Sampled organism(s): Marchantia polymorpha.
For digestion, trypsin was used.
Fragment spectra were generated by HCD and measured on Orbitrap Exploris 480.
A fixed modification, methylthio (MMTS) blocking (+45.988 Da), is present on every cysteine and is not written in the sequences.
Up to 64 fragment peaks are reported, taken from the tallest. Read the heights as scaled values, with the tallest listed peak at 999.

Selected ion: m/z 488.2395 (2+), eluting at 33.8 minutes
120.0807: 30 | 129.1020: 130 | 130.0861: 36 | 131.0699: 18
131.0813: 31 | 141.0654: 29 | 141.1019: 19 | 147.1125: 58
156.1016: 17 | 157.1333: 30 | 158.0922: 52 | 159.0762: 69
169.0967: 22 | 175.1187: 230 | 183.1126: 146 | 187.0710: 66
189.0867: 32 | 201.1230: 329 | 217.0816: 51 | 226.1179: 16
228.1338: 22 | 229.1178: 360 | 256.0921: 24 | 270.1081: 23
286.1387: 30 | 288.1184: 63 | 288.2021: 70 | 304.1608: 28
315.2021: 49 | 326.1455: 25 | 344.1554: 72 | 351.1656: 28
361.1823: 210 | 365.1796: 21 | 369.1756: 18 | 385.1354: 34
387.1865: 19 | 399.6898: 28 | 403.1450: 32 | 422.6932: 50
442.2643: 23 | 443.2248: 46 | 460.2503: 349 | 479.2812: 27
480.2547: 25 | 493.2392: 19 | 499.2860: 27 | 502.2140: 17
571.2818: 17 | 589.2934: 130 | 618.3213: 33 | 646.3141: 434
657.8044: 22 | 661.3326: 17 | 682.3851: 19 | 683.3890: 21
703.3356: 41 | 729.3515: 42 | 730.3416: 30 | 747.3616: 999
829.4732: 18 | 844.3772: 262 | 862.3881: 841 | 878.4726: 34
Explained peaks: internal TG-CO = 131.0813, internal TG-H2O = 141.0654, y1-NH3 = 158.0922, internal TG = 159.0762, y1 = 175.1187, internal GE = 187.0710, internal DT-CO = 189.0867, a2 = 201.1230, internal DT = 217.0816, b2 = 229.1178, internal TGE-H2O = 270.1081, internal GEV = 286.1387, internal TGE = 288.1184, y2 = 304.1608, y3-NH3 = 344.1554, y3 = 361.1823, y7-H2O^2+ = 365.1796, b4-H2O = 369.1756, b4 = 387.1865, internal DTGE = 403.1450, y8-H2O^2+ = 422.6932, y4-NH3 = 443.2248, y4 = 460.2503, y5-H2O = 571.2818, y5 = 589.2934, y6 = 646.3141, y7-H2O = 729.3515, y7-NH3 = 730.3416, y7 = 747.3616, y8-H2O = 844.3772, y8 = 862.3881
Proposed sequence: IDTGEVGER
Estimated probability: 0.99
Other possibilities: n/a
Monoisotopic mass: 974.4669 Da
Precursor error: -2.5 ppm
Bonds covered: 8 of 8
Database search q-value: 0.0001